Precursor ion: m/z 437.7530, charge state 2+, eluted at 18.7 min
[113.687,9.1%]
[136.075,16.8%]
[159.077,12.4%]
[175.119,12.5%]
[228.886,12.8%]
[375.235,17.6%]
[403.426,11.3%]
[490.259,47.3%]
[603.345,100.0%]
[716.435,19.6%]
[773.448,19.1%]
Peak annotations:
- y1+ +R, 175.119
- y3+ +IS, 375.235
- y4+ +D, 490.259
- y5+ +I, 603.345
- y6+ +I, 716.435
- y7+ +G, 773.448
- b2+ +TG, 159.077
First choice: TGIIDISR - 0.95
Formula: C37H67N11O13
Calculated mass: 873.4920 Da
Mass error: -0.6 ppm
Intensity explained: 82%
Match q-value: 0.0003
Precursor neutral mass: 873.491 Da

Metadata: organism=Eubacterium maltosivorans. Recorded for this sample: material: cells; medium: basal medium with 2.5 g/L peptone and 2.5 g/L yeast extract; treatment: carnitine; dose: 20 mM; time: late exponential phase. Proteins were proteolysed with trypsin. The instrument in this experiment was Orbitrap Exploris 480; ions were fragmented by HCD.